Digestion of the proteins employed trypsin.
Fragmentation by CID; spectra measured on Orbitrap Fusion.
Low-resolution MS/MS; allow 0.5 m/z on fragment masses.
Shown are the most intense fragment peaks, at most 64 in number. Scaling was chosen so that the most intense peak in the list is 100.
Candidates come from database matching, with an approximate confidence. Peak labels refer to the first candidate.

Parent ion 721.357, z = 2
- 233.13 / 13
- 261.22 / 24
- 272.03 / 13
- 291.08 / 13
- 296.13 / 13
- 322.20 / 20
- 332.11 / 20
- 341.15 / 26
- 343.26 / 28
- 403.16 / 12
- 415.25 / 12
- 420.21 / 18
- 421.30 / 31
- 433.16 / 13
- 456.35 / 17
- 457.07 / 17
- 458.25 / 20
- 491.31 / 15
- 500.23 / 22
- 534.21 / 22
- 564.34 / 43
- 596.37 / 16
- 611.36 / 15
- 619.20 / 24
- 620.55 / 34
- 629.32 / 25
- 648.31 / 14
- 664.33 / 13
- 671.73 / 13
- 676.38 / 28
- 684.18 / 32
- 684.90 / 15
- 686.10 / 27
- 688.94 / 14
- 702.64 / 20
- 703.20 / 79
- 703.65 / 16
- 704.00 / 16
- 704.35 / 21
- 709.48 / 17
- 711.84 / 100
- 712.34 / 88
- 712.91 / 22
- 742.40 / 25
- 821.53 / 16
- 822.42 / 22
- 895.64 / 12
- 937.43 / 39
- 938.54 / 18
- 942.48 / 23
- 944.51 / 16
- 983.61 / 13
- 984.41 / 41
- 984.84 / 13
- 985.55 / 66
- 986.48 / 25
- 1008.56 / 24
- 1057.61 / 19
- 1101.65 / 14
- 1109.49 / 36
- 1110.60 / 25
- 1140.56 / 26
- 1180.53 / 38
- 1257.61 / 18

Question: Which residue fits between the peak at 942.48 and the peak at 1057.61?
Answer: A gap of 115.13 fits aspartate (D), residue mass 115.03.

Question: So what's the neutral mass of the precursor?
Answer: Taking the proton mass 1.00728 off the m/z and then multiplying by 2 gives 1440.699 Da.

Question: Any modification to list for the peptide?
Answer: Nope.

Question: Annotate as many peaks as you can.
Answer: b3-18 (296.13), y3 (341.15), b5 (500.23), y6-18 (611.36), y6 (629.32), precursor-18(2+) (712.34), y7 (742.40), y9 (942.48), y10 (1057.61), b11 (1101.65), b12-18 (1180.53), y12 (1257.61)

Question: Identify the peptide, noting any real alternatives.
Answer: {"PSEADSLLNSSPPK": "99%"}

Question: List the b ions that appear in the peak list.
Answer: b5 and b11.

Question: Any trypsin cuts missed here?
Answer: None were missed.

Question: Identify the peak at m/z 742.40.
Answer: Peak at m/z 742.40, assigned y7: the last 7 residues (LNSSPPK), charge 1+.